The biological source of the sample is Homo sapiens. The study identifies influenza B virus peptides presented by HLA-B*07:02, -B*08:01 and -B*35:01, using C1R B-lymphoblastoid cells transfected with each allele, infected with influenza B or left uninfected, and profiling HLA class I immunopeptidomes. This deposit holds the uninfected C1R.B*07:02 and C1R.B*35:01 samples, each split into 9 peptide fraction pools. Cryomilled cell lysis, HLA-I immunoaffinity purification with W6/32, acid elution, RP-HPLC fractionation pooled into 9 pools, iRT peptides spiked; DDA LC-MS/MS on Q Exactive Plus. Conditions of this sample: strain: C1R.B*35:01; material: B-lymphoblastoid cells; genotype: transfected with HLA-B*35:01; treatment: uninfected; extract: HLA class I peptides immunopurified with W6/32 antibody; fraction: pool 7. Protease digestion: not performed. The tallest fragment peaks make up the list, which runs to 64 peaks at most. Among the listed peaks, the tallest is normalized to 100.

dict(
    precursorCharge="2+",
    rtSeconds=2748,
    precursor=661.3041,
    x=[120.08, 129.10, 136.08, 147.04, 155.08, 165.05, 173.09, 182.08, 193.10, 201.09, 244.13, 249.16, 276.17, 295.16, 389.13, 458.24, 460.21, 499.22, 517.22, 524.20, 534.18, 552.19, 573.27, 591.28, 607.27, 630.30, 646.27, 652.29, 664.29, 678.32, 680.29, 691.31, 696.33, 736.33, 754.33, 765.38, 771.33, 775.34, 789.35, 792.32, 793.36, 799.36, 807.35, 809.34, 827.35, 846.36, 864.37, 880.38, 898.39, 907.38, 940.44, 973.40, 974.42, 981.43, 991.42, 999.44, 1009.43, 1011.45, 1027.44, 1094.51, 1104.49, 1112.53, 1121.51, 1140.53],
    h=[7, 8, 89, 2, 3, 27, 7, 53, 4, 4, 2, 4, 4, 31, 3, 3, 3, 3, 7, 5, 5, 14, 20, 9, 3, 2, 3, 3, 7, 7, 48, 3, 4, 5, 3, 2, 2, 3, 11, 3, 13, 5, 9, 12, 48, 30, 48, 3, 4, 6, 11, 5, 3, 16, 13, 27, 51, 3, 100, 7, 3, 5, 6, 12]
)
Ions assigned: y1 at 182.08; y2 at 295.16; y7 at 846.36; y9 at 1121.51; b2 at 201.09; b5 at 591.28; b6 at 678.32; b7 at 807.35; b8 at 864.37; b9 at 1027.44; b10 at 1140.53; y9-NH3 at 1104.49; b4-H2O at 458.24; b5-H2O at 573.27; b7-H2O at 789.35; b9-H2O at 1009.43; a2 at 173.09; a9 at 999.44; a10 at 1112.53; parent-H2O++ at 652.29; int KD at 244.13; int FK at 276.17; int DSEG at 389.13; int KDSE at 460.21; F immonium at 120.08; Y immonium at 136.08
Candidate: EAFKDSEGYIY [firm, 99%]
Theoretical neutral mass: 1320.5874 Da | Error: +4.7 ppm | Share of listed intensity explained: 63% | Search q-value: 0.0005 | Protein match: Aminoacylase-1 (ACY1, Q03154) | Taxon: Homo sapiens | Neutral mass: 1320.594 Da | Order taken from the database: E1-A2, F3-K4